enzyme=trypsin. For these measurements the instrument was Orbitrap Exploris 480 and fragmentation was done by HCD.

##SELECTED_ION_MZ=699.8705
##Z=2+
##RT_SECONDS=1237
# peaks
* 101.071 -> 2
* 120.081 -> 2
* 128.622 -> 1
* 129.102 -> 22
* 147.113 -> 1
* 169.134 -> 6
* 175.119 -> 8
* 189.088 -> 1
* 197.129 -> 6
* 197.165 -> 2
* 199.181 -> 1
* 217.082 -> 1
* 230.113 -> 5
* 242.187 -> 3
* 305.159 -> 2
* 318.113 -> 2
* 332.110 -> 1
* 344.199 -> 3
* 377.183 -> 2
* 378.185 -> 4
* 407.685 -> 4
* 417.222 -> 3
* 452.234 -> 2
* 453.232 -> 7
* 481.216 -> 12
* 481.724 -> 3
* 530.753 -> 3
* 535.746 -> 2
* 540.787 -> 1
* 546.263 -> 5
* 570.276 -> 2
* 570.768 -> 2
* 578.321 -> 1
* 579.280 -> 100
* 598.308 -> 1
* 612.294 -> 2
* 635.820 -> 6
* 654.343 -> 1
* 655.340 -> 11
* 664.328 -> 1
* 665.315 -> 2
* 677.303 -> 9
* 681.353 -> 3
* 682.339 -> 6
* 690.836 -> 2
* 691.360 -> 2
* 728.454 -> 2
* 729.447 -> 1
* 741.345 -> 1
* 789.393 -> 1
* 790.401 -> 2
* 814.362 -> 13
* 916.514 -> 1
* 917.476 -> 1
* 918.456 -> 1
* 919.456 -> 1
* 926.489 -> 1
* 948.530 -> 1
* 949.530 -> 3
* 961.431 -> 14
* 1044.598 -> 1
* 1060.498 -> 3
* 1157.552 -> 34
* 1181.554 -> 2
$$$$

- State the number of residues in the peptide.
  Number of residues: 12.

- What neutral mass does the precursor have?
  1397.726 Da, which is the difference m/z − 1.00728 multiplied by 2.

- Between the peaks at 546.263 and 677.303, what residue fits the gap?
  The peaks are 131.040 apart, matching methionine (M) with residue mass 131.040.

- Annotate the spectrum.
  175.12 y1 +R | 417.22 y4 +AGN | 546.26 y5 +E | 677.30 y6 +M | 814.36 y7 +H | 407.69 y7(2+) | 961.43 y8 +F | 481.22 y8(2+) | 1060.50 y9 +V | 530.75 y9(2+) | 1157.55 y10 +P | 579.28 y10(2+) | 635.82 y11(2+) +I | 242.19 b2 +KI | 570.28 y10-H2O(2+) | 570.77 y10-NH3(2+) | 691.36 parent-NH3(2+) | 169.13 int PV-CO | 197.13 int PV | 344.20 int PVF | 612.29 int PVFHM | 120.08 F immonium

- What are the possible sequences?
  KIPVFHMEAGNR (0.99)

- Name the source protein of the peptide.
  UDP-N-acetylglucosamine 2-epimerase (Celly_2636, F0R9V8, Cellulophaga lytica), residues 113 to 124.

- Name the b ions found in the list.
  b2.